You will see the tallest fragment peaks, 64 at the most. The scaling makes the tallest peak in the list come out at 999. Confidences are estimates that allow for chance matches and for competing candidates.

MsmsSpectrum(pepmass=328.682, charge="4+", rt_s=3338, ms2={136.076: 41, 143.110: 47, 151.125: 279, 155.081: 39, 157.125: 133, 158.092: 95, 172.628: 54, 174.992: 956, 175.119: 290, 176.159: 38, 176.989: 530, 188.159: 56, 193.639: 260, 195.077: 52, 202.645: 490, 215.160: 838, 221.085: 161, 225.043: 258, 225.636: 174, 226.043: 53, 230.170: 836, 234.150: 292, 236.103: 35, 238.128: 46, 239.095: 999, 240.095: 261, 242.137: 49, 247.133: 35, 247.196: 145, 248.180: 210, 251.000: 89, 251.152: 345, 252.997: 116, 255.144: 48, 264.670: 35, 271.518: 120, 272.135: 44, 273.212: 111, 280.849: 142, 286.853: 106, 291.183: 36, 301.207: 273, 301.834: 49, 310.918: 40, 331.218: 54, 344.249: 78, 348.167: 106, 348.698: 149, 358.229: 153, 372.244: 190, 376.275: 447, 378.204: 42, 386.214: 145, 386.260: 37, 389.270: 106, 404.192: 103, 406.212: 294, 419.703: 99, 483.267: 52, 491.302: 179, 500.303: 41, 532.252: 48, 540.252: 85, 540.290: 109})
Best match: [+229.1629]-RN[+0.9840]DRGPGGPR
Estimated probability: 95%
Also possible: none found
PTMs: a TMT 6/10/11-plex tag on the N-terminus and deamidation on N2
Theoretical neutral mass: 1310.7006 Da
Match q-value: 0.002
Protein: Ras GTPase-activating protein-binding protein 2 (G3BP2, Q9UN86)
Location: 429-438
Species: Homo sapiens
Neutral mass: 1310.699 Da
Order not fixed by the main ion series: G7-P9
Interpreted peaks:
175.119	y1
386.214	y4
483.267	y5
242.137	y5^2
540.290	y6
348.698	y7^2
406.212	y8^2
193.639	b1^2
251.152	b2^2
158.092	y1-17
255.144	y2-17
378.204	b4-17^2
230.170	cleaved tag

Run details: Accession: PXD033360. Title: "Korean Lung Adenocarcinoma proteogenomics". Biological source: Homo sapiens. Sample conditions: material: lung tissue; clinical group: never-smoker lung adenocarcinoma without EGFR or ALK alteration; extract: tryptic peptides, high-pH reversed-phase fraction, global proteome; fraction: 8. enzyme=trypsin. The spectra come from Q Exactive, and fragmentation was by HCD.